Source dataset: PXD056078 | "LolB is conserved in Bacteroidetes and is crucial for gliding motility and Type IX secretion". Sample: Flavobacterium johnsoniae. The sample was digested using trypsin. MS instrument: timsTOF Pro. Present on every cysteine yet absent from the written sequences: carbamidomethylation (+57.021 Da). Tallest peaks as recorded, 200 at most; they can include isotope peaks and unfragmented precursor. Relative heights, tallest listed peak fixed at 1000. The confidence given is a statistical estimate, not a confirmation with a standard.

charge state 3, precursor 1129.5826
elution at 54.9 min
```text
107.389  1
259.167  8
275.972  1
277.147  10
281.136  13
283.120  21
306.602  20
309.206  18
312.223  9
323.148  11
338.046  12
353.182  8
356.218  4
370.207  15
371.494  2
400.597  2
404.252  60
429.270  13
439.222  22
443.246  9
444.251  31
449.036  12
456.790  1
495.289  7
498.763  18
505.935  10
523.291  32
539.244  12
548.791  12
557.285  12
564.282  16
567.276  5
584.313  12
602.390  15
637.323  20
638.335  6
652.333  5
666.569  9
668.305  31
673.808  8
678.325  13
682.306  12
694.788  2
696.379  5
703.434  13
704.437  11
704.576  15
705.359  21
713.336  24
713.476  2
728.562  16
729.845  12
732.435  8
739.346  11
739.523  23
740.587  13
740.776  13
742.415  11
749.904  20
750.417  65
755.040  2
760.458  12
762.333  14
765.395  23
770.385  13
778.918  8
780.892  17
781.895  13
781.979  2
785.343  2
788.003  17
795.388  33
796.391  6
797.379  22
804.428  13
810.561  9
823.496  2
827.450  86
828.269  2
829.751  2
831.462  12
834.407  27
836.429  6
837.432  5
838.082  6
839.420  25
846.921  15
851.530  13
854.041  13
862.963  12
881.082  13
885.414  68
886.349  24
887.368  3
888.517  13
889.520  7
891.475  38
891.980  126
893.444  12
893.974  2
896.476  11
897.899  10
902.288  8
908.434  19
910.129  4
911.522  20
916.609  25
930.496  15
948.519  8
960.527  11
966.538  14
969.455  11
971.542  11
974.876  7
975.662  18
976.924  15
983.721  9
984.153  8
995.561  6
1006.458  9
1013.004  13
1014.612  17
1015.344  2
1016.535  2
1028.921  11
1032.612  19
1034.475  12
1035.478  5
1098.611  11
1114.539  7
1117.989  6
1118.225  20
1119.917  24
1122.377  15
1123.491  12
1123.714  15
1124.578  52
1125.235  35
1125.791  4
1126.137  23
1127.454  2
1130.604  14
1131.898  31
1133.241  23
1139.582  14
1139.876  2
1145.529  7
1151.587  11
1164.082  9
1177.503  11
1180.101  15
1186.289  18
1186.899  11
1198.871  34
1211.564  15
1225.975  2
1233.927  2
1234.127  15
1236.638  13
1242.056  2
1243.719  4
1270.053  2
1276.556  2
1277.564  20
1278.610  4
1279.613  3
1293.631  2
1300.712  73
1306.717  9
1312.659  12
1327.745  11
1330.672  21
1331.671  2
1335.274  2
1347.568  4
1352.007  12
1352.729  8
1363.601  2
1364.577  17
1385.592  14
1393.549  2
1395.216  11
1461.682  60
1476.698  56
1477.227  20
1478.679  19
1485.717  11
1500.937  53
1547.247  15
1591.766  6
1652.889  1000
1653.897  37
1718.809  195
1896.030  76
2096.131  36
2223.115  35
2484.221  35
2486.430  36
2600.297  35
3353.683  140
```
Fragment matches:
404.25	y4+
602.39	y6+
703.43	y7+
760.46	y8+
888.52	y9+
1243.72	y12+
1300.71	y13+
749.90	y15++
1652.89	y17+
891.48	y18++
584.31	b5+
770.39	b7+
885.41	b8+
1145.53	b10+
995.56	y20-H2O++
2600.30	y25-NH3+
353.18	int(PGPT)
356.22	int(ILE)
523.29	int(PGPTGI)
704.44	y7+ M+1
889.52	y9+ M+1
1653.90	y17+ M+1
Assignment: VGIWQEGDPYM[+15.9949]SILEPGPTGINQQGTVVGSIK [probable]
Modifications: oxidation on M11
Theoretical neutral mass: 3385.6864 Da
Bonds covered: 14 of 31
Protein: SusC-like TonB-dependent receptor (Fjoh_3882, A5FD25)
Protein positions: 792-823
Residues whose order the peaks leave open: V1-Q5, E6-G7, P9-Y10, M11-L14, P16-G17, P18-T19, I21-Q23, G29-K32